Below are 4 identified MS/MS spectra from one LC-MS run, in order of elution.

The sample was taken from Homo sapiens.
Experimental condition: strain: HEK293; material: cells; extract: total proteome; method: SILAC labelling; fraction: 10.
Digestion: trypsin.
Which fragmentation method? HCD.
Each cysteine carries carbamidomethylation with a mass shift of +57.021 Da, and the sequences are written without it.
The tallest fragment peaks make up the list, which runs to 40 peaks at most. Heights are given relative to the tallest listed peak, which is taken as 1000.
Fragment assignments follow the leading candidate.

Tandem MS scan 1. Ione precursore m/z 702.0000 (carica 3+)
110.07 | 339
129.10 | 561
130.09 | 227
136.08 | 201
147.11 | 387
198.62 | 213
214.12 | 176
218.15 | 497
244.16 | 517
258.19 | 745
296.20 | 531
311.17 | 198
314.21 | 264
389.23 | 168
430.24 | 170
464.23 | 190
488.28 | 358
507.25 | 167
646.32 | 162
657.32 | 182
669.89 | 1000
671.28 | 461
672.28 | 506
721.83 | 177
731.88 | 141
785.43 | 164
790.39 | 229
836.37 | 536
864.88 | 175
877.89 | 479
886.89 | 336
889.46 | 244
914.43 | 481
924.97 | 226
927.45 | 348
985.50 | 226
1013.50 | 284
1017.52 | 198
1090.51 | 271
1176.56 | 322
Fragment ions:
147.11  y1
218.15  y2
790.39  y7
927.45  y8
464.23  y8(2+)
1090.51  y9
646.32  b6
914.43  b9
1013.50  b10
507.25  b10(2+)
1176.56  b11
657.32  b12(2+)
721.83  b13(2+)
836.37  b15(2+)
886.89  b16(2+)
129.10  y1-H2O
130.09  y1-NH3
314.21  y3-NH3
877.89  b16-H2O(2+)
985.50  a10
214.12  int NV
311.17  int PNV
110.07  Imm-H
136.08  Imm-Y
Leading candidate: RETTGTGPNVYHENDTIAK via the M+1 peak
Match probability: 90%
Bonds covered: 10 of 18 | From protein: Vacuolar protein sorting-associated protein 26B (VPS26B, Q4G0F5)

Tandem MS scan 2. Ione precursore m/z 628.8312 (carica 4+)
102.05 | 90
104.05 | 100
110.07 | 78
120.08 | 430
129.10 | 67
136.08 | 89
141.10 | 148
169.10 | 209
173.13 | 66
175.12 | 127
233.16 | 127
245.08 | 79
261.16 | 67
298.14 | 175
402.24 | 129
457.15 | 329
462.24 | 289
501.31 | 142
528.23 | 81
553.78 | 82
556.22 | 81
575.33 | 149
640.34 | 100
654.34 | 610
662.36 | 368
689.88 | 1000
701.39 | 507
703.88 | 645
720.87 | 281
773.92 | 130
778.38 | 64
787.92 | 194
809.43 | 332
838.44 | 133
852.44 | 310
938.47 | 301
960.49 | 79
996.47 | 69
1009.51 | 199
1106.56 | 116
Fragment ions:
175.12  y1
462.24  y3
575.33  y4
662.36  y5
809.43  y6
938.47  y7
1009.51  y8
1106.56  y9
553.78  y9(2+)
654.34  b14(2+)
703.88  b15(2+)
787.92  b17(2+)
852.44  b18(2+)
120.08  b2-NH3(2+)
960.49  b20-H2O(2+)
141.10  int PA-CO
169.10  int PA
298.14  int PAE
102.05  Imm-E
Leading candidate: VRAGGPGLERGEAGVPAEFSIWTR
Match probability: 90%
Bonds covered: 9 of 23 | From protein: Filamin-B (FLNB, O75369)

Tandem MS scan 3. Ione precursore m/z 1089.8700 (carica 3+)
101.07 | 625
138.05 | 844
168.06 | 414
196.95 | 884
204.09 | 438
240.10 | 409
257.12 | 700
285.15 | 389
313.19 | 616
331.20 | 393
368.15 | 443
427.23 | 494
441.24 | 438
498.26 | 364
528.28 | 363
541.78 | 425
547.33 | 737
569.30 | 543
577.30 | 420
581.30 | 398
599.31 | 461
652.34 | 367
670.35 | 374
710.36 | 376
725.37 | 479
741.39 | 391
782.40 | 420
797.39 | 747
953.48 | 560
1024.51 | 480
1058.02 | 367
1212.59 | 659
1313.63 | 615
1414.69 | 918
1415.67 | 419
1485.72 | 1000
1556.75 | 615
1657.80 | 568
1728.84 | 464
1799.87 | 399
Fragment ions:
331.20  y3
710.36  y6
797.39  y7
953.48  y9
1024.51  y10
1212.59  y12
1313.63  y13
1414.69  y14
1485.72  y15
1556.75  y16
1657.80  y17
1728.84  y18
1799.87  y19
313.19  b3
441.24  b4
569.30  b5
427.23  y4-H2O
257.12  int QQ
285.15  int AAAA
101.07  Imm-Q
Leading candidate: LAQQQASAAAAAAAATAAATAATTTSAGVSHQNPSK via the M+1 peak
Match probability: 90%
Bonds covered: 16 of 35 | From protein: F-box-like/WD repeat-containing protein TBL1X (TBL1X, O60907)

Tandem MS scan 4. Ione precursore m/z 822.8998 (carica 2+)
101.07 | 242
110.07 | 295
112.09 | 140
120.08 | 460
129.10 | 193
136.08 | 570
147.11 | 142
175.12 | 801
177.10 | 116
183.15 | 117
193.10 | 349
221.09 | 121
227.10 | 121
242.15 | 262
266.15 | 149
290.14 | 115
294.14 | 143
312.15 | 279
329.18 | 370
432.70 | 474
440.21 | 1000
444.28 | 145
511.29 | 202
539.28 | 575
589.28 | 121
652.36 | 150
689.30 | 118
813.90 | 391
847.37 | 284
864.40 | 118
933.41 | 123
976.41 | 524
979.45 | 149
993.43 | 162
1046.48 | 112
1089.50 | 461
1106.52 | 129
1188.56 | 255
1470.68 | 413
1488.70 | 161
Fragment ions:
175.12  y1
290.14  y2
864.40  y7
432.70  y7(2+)
993.43  y8
1106.52  y9
312.15  b3
440.21  b4
539.28  b5
652.36  b6
1470.68  b13
689.30  y5-NH3
847.37  y7-NH3
976.41  y8-NH3
1089.50  y9-NH3
1188.56  y10-NH3
294.14  b3-H2O
511.29  a5
813.90  prec-H2O(2+)
242.15  int LQ
329.18  int SLQ
101.07  Imm-Q
112.09  Imm-R-NH3
Leading candidate: (pyro)-QSLQVIESAMERDR
Match probability: 99%
Bonds covered: 7 of 13 | From protein: ATP-dependent Clp protease proteolytic subunit, mitochondrial (CLPP, Q16740)